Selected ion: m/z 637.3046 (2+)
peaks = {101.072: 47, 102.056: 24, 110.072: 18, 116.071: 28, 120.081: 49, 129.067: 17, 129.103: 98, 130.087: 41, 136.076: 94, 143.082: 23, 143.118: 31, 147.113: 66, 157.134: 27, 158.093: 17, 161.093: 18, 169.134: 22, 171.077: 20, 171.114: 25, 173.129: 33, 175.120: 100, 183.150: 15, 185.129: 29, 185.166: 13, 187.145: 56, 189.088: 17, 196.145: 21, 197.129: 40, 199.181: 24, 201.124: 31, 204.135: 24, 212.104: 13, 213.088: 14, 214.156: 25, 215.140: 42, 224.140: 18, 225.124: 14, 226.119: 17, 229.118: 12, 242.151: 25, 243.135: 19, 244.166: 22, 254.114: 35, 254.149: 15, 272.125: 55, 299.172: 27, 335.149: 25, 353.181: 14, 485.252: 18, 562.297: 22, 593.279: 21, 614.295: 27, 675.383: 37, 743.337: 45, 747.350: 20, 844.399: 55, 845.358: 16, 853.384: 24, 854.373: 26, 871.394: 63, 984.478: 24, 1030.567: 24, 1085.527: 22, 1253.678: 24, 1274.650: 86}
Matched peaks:
- 175.120: y1
- 136.076: imm Y
- 871.394: y6
- 272.125: b3-H2O
- 120.081: imm F
- 101.072: imm Q
- 743.337: y5
- 614.295: y4
- 854.373: y6-NH3
- 102.056: imm E
- 853.384: y6-H2O
- 984.478: y7
- 1085.527: y8
- 171.077: b2-H2O
- 485.252: y3
- 161.093: a2
- 189.088: b2
- 158.093: y1-NH3
Likeliest peptide: STTIQEEFYR (confidence 0.99)
Modified residues: none
Formula: C56H84N14O20
Monoisotopic mass: 1272.5986 Da
Error: -3.1 ppm
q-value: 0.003
Protein match: DNA replication licensing factor MCM6 (MCM6, Q14566)
Taxon: Homo sapiens
Cleavage: one end was not made by the enzyme
Stretches of unproven order: S1-T2, F8-Y9

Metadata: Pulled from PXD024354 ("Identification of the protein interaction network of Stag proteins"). This one is from Homo sapiens. The sample: strain: HCT116 RAD21-mAID-mClover OsTIR1; material: chromatin-bound protein immunoprecipitate. The protein sample was treated with trypsin for digestion. Mass spectrometer: Q Exactive. These are deconvoluted peaks, so an ion of higher charge, the precursor included, can appear at its 1+ m/z.